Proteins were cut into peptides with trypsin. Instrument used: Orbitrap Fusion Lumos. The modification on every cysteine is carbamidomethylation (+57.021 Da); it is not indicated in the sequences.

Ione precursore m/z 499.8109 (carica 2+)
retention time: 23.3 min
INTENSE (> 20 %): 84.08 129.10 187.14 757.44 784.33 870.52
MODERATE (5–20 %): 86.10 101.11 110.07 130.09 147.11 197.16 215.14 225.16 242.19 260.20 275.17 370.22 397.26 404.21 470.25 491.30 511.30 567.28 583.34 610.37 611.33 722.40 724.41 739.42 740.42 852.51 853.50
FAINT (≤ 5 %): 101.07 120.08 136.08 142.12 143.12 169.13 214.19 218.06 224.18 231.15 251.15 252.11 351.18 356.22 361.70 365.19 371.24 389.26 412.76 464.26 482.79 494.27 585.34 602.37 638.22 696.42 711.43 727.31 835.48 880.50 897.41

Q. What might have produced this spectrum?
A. KLFVNHIK [secure]

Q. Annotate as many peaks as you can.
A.
84.08 immonium K-NH3
86.10 immonium L/I
101.11 a1
110.07 immonium H
120.08 immonium F
129.10 y1-H2O
130.09 y1-NH3
147.11 y1
214.19 a2
224.18 b2-H2O
225.16 b2-NH3
242.19 b2
260.20 y2
351.18 VNH internal
361.70 b6-NH3²⁺
365.19 NHI internal
370.22 b6²⁺
371.24 b3-H2O
389.26 b3
397.26 y3
464.26 VNHI internal
491.30 prec-NH3²⁺
494.27 y4-NH3
511.30 y4
585.34 b5-NH3
602.37 b5
610.37 y5
711.43 a6
722.40 b6-NH3
739.42 b6
757.44 y6
835.48 b7-NH3
852.51 b7
853.50 y7-NH3
870.52 y7
Probable co-eluting peptide: TIGCYEGAK, charge 2, m/z 499.73; its peaks: b2 215.14, y3 275.17, y4 404.21, y5 567.28, y6 727.31, y7 784.33, y8 897.41